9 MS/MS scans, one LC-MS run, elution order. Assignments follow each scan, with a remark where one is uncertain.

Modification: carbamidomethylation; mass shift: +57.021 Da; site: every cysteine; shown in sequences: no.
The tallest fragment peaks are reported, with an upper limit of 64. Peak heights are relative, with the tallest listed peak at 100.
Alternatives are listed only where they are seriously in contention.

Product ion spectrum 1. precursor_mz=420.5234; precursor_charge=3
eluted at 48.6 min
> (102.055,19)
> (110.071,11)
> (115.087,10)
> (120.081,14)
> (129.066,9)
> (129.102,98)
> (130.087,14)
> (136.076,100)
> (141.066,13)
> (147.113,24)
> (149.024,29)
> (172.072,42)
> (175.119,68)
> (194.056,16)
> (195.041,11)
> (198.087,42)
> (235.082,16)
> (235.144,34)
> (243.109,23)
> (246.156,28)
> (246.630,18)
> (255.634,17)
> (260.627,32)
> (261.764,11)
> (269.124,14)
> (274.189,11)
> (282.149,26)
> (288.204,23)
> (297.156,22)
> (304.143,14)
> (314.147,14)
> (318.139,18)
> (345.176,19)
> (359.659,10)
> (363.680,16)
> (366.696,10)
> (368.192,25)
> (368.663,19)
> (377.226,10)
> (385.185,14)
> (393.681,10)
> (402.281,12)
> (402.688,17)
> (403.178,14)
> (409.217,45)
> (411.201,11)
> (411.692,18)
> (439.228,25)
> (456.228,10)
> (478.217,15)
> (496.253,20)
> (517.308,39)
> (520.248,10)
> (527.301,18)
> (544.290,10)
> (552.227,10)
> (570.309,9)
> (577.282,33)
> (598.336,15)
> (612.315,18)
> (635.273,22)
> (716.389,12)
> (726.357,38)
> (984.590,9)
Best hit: RLPEDESYAR plus an aluminium ion in place of three protons (+23.958 Da), site not determined
Probability correct: 90%
Precursor neutral mass: 1258.548 Da
Fragment matches: imm E at 102.055, imm Y at 136.076, y(1) at 175.119, y(2) at 246.156, b(4)^2+ at 260.627, y(5)-H2O^2+ at 304.143, b(5)^2+ at 318.139, y(3) at 409.217, y(4) at 496.253, b(4) at 520.248, y(9)^2+ at 552.227, b(5) at 635.273

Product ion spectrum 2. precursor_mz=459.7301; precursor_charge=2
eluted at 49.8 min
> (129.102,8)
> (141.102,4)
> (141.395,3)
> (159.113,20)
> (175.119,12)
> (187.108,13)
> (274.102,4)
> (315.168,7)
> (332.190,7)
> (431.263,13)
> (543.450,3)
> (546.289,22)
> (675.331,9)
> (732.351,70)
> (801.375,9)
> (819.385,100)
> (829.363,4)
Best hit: VSGEDVE(+14.02)R(+14.02)
Probability correct: 50%
Other contenders: VSGED(+14.02)VE(+14.02)R, 35%
The fragments leave the site open.
Precursor neutral mass: 917.446 Da
Fragment matches under the best match: a(2) at 159.113, b(2) at 187.108, int. SGE at 274.102, y(2)-NH3 at 315.168, y(2) at 332.190, y(3) at 431.263, y(4) at 546.289, y(5) at 675.331, y(6) at 732.351, y(7)-H2O at 801.375, y(7) at 819.385

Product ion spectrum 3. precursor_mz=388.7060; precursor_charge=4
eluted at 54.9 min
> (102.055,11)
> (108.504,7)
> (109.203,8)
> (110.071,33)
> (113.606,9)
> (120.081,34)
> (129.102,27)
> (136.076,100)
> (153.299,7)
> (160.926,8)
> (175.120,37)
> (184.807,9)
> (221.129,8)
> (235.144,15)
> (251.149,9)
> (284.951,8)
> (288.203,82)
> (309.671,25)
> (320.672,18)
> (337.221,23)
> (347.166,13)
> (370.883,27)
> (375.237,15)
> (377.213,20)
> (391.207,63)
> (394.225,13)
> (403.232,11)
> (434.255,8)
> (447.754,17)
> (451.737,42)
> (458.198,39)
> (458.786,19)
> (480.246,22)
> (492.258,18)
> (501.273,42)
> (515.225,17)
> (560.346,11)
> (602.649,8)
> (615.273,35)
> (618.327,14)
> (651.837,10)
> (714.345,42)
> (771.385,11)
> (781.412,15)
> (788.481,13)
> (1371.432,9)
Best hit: IHNRPYLVTE(-18.01)GDR
Probability correct: 75%
Other contenders: IHNRPYLVT(-18.01)EGDR, 10%
The fragments leave the site open.
Precursor neutral mass: 1550.795 Da
Fragment matches under the best match: imm H at 110.071, imm Y at 136.076, y(1) at 175.120, b(2) at 251.149, b(5)^2+ at 309.671, y(3) at 347.166, b(6)^2+ at 391.207, b(7)^2+ at 447.754, y(4) at 458.198, y(12)^3+ at 480.246, y(7) at 771.385, b(6) at 781.412

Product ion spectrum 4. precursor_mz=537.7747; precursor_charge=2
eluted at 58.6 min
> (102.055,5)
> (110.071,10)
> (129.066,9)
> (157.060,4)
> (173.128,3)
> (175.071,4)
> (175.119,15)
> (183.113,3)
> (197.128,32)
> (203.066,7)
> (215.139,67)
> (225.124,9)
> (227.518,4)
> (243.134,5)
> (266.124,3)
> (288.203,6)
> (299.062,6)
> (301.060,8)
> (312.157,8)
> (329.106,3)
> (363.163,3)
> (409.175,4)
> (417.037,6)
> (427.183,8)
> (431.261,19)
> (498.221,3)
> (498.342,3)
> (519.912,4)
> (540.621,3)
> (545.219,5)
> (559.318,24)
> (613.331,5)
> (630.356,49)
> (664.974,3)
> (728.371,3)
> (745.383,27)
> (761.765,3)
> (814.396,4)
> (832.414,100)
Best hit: EISDAQE(+14.02)IR
Probability correct: 90%
Formula: C44H75N13O18 | Matched intensity: 75% | Precursor neutral mass: 1073.535 Da
Fragment matches: a(1) at 102.055, int. SD-CO at 175.071, y(1) at 175.119, int. SD at 203.066, a(2) at 215.139, b(2)-H2O at 225.124, b(2) at 243.134, y(2) at 288.203, b(3)-H2O at 312.157, b(4)-H2O at 427.183, y(3) at 431.261, b(5)-H2O at 498.221, y(4) at 559.318, y(5)-NH3 at 613.331, y(5) at 630.356, y(6) at 745.383, y(7)-H2O at 814.396, y(7) at 832.414

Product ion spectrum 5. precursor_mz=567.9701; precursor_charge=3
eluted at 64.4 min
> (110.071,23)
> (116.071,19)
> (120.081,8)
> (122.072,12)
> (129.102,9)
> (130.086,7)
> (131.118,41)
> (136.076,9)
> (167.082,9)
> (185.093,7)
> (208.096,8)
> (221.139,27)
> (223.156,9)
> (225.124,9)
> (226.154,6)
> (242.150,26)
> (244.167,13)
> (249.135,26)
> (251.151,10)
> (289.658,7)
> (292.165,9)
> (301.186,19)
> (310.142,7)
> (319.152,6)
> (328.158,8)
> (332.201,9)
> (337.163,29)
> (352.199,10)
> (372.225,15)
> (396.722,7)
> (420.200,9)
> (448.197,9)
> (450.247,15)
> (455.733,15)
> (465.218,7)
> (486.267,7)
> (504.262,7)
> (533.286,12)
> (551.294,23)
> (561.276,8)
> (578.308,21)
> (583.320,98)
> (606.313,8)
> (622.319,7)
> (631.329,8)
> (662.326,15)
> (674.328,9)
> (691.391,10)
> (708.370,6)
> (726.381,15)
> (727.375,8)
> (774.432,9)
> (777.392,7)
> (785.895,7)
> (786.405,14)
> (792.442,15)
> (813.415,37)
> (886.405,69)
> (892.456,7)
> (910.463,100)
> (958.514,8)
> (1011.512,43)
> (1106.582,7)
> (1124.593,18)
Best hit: LQAQHLTPSE(+14.02)PNAGPK
Probability correct: 90%
Formula: C74H120N22O24 | Matched intensity: 69% | Precursor neutral mass: 1700.888 Da
Fragment matches: imm H at 110.071, y(1)-H2O at 129.102, y(1)-NH3 at 130.086, int. PS-H2O at 167.082, int. PS at 185.093, int. HL-CO at 223.156, b(2)-NH3 at 225.124, y(2)-H2O at 226.154, b(2) at 242.150, y(2) at 244.167, int. HL at 251.151, b(5)^2+ at 289.658, y(6)^2+ at 292.165, y(3) at 301.186, int. AQH at 337.163, int. HLT at 352.199, y(4) at 372.225, b(7)^2+ at 396.722, int. AQHL at 450.247, y(9)^2+ at 455.733, int. QAQH at 465.218, y(5) at 486.267, b(10)-H2O^2+ at 551.294, b(5)-NH3 at 561.276, b(5) at 578.308, y(6) at 583.320, y(12)-H2O^2+ at 622.319, y(12)^2+ at 631.329, b(6) at 691.391, y(7)-H2O at 708.370, y(7) at 726.381, b(7)-H2O at 774.432, y(15)-H2O^2+ at 785.895, y(15)-NH3^2+ at 786.405, b(7) at 792.442, y(8) at 813.415, y(9)-H2O at 892.456, y(9) at 910.463, b(9)-H2O at 958.514, y(10) at 1011.512, y(11)-H2O at 1106.582, y(11) at 1124.593

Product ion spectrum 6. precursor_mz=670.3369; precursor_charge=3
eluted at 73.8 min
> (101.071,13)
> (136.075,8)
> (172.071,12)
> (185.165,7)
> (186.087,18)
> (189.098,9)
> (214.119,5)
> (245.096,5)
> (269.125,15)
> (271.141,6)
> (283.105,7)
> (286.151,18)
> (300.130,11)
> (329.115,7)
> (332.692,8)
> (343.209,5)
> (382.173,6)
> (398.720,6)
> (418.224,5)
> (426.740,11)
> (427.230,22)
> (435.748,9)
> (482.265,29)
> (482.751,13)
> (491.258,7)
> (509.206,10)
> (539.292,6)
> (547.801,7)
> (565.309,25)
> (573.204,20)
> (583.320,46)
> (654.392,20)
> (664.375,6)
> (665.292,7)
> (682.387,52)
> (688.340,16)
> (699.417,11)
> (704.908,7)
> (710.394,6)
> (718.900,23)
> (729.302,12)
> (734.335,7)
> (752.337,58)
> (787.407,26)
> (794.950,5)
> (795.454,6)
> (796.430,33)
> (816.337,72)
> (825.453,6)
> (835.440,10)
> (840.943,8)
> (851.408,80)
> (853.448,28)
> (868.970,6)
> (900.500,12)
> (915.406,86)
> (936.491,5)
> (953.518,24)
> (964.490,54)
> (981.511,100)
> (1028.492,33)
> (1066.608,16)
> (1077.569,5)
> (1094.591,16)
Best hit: no reliable match
Precursor neutral mass: 2007.989 Da

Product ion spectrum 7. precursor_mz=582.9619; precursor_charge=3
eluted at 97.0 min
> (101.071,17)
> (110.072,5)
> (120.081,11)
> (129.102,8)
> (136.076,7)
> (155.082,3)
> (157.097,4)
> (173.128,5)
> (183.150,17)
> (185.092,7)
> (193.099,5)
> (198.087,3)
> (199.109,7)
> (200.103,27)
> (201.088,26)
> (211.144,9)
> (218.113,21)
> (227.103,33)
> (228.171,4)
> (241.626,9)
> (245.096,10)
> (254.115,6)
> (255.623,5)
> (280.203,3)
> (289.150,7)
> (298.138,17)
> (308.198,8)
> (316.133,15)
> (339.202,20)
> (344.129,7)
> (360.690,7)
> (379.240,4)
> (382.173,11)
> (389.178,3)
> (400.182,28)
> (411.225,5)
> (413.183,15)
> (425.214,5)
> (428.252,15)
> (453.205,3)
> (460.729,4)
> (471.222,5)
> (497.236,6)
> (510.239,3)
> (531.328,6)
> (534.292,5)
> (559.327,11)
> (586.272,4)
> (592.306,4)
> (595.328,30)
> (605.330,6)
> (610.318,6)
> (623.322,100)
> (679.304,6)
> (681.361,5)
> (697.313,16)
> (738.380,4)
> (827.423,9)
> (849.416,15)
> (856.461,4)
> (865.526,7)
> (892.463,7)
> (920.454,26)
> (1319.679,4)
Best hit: PM(+15.99)APPLPEAPSSQPLQA
Probability correct: 95%
Formula: C77H123N19O25S | Matched intensity: 63% | Precursor neutral mass: 1745.864 Da
Fragment matches: imm Q at 101.071, y(2)-H2O at 200.103, y(2)-NH3 at 201.088, y(2) at 218.113, b(2) at 245.096, int. PEA at 298.138, int. PPL at 308.198, b(3) at 316.133, int. QPL at 339.202, int. PSSQ at 400.182, y(4)-NH3 at 411.225, b(4) at 413.183, y(4) at 428.252, int. PSSQP at 497.236, b(5) at 510.239, int. PPLPE at 534.292, b(6)-CH4SO at 559.327, a(6) at 595.328, int. PPLPEA at 605.330, int. PSSQPL at 610.318, b(6) at 623.322, y(8) at 827.423, b(8) at 849.416, b(9)-CH4SO at 856.461, a(9) at 892.463, b(9) at 920.454

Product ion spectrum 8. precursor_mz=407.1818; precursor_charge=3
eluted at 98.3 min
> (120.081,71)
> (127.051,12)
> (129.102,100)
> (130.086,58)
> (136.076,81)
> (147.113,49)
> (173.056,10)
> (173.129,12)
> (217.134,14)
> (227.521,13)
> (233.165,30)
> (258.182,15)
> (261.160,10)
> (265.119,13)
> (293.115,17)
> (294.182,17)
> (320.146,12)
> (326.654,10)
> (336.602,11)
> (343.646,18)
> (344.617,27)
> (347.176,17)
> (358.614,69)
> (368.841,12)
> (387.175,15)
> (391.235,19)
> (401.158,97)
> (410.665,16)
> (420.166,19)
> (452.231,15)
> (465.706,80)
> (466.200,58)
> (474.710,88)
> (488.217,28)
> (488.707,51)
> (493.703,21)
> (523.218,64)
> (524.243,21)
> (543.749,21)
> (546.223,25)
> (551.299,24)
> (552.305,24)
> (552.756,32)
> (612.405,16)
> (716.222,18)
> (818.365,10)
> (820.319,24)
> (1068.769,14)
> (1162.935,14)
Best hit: DGVYENIPFK plus a calcium ion in place of two protons (+37.947 Da), site not determined
Probability correct: 90%
Precursor neutral mass: 1218.524 Da
Fragment matches: imm F at 120.081, y(1)-H2O at 129.102, y(1)-NH3 at 130.086, imm Y at 136.076, y(1) at 147.113, b(2) at 173.056, y(2) at 294.182, y(9)^3+ at 368.841, y(3) at 391.235, y(7)-H2O^2+ at 465.706, y(7)-NH3^2+ at 466.200, y(7)^2+ at 474.710, y(8)^2+ at 524.243, y(9)-H2O^2+ at 543.749, y(9)^2+ at 552.756, b(6) at 716.222

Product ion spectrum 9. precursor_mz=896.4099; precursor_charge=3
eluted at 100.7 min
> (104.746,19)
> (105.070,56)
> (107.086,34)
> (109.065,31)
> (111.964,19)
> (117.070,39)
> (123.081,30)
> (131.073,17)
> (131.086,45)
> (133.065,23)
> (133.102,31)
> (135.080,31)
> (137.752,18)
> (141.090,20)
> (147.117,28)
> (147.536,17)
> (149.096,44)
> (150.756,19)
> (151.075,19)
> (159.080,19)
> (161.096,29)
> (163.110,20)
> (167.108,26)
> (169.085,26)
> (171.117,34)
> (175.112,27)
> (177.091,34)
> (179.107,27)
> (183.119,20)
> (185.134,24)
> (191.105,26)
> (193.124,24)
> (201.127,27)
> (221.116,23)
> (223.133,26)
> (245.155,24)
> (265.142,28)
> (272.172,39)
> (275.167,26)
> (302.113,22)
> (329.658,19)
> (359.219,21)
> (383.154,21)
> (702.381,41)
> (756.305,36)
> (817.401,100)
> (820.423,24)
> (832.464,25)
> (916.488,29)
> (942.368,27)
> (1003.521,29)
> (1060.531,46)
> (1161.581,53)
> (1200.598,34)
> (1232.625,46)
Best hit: DAPGM(+15.99)YYQPSESIATGSVN(+0.98)SETIPR
Probability correct: 60%
Other contenders: DAP(+15.99)GMYYQPSESIATGSVN(+0.98)SETIPR, 30%
The fragments leave the site open.
Precursor neutral mass: 2686.208 Da
Fragment matches under the best match: y(2) at 272.172, y(6) at 702.381, int. PGM(+15.99)YYQ at 756.305, y(7) at 817.401, y(8) at 916.488, b(8) at 942.368, y(9) at 1003.521, y(10) at 1060.531, y(11) at 1161.581, y(12) at 1232.625

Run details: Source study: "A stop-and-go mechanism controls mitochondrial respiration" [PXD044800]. Biological source: Saccharomyces cerevisiae. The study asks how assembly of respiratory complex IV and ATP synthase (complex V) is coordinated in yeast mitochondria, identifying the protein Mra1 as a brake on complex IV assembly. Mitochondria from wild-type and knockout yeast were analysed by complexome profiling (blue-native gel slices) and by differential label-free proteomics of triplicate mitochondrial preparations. Sample details: material: mitochondria. Proteolysis: trypsin. For these measurements the instrument was Orbitrap Exploris 480.